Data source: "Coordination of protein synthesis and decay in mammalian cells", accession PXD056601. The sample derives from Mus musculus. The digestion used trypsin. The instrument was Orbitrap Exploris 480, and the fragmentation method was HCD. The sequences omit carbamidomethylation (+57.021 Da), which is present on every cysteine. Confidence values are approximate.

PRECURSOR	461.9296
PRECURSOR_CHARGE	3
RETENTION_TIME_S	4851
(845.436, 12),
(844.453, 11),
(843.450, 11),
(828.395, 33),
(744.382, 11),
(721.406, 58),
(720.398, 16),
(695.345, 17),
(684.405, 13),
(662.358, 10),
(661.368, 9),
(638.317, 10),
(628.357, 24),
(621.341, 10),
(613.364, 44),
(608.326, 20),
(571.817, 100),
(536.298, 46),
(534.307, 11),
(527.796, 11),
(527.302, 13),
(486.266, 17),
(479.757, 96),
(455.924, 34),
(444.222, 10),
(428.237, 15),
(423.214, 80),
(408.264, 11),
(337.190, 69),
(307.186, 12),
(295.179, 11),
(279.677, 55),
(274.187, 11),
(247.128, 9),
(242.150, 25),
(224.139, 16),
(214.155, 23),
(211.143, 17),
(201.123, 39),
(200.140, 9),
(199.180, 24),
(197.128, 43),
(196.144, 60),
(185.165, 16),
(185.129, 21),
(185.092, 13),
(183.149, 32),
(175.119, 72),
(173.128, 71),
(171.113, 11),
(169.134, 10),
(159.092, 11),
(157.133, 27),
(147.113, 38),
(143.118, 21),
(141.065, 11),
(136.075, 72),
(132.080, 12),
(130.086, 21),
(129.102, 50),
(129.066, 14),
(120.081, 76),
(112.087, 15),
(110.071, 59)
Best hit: QLALIGDDINRR
Certainty: very high, 99%
Molecular formula: C58H102N20O19; Monoisotopic mass: 1382.7630 Da; Precursor mass error: +2.9 ppm; Matched intensity: 43%; Cleavages seen: 8 of 11; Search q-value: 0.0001; Taxon: Mus musculus; Stretches of unproven order: G6-D7, I9-R11
Assigned peaks:
571.817	y10^2
479.757	y8^2
423.214	y7^2
175.119	y1
337.190	y5^2
279.677	y4^2
536.298	y9^2
455.924	parent-H2O^3
828.395	y7-NH3
157.133	int. LA-CO
242.150	b2
628.357	y11^2
214.155	a2
185.129	int. LA
143.118	int. IG-CO
224.139	b2-H2O
112.087	imm(R-NH3)
428.237	y3-NH3
408.264	b4-H2O
171.113	int. IG
295.179	b3-H2O